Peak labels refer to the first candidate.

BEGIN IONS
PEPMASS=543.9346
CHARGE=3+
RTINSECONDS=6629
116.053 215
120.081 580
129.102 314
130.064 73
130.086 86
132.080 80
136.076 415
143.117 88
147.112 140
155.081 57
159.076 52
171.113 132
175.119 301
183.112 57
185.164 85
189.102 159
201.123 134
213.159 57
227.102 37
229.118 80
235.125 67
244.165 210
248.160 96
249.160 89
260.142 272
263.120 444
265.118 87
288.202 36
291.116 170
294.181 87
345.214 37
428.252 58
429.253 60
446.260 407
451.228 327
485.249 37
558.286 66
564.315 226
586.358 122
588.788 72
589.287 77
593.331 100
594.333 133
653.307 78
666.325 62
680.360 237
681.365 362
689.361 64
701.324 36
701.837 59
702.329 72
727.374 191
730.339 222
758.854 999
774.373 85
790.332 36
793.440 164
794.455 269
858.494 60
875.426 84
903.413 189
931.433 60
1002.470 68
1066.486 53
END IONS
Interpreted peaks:
y1: 175.119
y3: 451.228
y4: 564.315
y5: 727.374
y10++: 588.788
y11++: 653.307
y12++: 701.837
y13++: 730.339
y14++: 758.854
b2: 171.113
b10: 903.413
b11: 1066.486
a2: 143.117
a10: 875.426
immonium F: 120.081
immonium Y: 136.076
y10++ isotope: 589.287
Leading candidate: LGGPEAGLGEYLFER + a sodium ion in place of a proton (+21.982 Da) (site open) - 90%
Source protein: Ferritin light chain (FTL, P02792); Species: Homo sapiens; Precursor neutral mass: 1628.782 Da

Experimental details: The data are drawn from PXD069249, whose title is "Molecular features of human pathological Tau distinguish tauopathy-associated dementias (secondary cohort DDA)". Source organism: Homo sapiens. Sample conditions: material: brain tissue, Brodmann area 39; extract: sarkosyl-insoluble fraction; clinical group: corticobasal degeneration. The digest was prepared with trypsin. Instrument: Q Exactive HF; fragmentation: HCD.